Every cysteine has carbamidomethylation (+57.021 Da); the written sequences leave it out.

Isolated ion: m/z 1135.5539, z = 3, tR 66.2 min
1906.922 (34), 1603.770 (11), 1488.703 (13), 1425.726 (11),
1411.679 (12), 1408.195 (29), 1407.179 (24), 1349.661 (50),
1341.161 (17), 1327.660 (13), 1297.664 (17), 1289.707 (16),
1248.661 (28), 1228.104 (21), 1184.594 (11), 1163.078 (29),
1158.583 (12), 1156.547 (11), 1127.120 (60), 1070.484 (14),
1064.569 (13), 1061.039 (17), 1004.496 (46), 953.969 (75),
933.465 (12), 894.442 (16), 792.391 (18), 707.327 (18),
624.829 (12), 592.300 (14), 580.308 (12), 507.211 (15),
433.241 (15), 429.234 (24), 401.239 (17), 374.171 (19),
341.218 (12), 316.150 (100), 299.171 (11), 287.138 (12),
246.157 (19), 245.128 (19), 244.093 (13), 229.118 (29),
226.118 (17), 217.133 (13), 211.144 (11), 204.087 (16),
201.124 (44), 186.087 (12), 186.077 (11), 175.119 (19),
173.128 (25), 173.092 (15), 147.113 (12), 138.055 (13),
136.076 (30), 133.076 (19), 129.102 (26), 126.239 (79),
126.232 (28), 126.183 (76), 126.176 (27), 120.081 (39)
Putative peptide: SLDLYDPFEGFLTPSGMTNAPSKDVAAFTNAK
Probability correct: 90%
Also possible: n/a
Calculated monoisotopic mass: 3403.6282 Da; Precursor mass error: +3.4 ppm; Bonds covered: 14 of 31; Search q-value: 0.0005; Source protein: (rape) hypothetical protein (DARMORV10_A06P20970.1, A0A816SWR0); Protein positions: 20-51; Residues whose order the peaks leave open: S1-L2, P7-E9, G10-F11, P14-A20, P21-S22, K23-A27, T29-A31
Identified fragments:
- y1, 147.11
- y4, 433.24
- y5, 580.31
- y10, 1064.57
- y12, 1248.66
- y12++, 624.83
- y19, 1906.92
- y19++, 953.97
- y20++, 1004.50
- y21++, 1061.04
- y23++, 1163.08
- y26++, 1349.66
- y27++, 1407.18
- y28++, 1488.70
- b2, 201.12
- b3, 316.15
- b4, 429.23
- b5, 592.30
- b6, 707.33
- y1-H2O, 129.10
- y26-NH3++, 1341.16
- a2, 173.13
- a4, 401.24
- int(NA), 186.09
- int(PF-CO), 217.13
- int(LD), 229.12
- int(PF), 245.13
- int(PFE), 374.17
- int(DLYD), 507.21
- imm(F), 120.08
- imm(Y), 136.08

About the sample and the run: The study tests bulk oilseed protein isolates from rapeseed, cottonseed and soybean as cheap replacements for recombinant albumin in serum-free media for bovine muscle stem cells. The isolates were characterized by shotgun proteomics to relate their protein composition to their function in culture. Experimental condition: organism: Brassica napus; material: rapeseed protein isolate; extract: alkaline extraction, acid precipitation, soluble at pH 7.2, ultrafiltration 3 kDa. Cleaved with trypsin. Spectra from Orbitrap Exploris 480, fragmentation method HCD.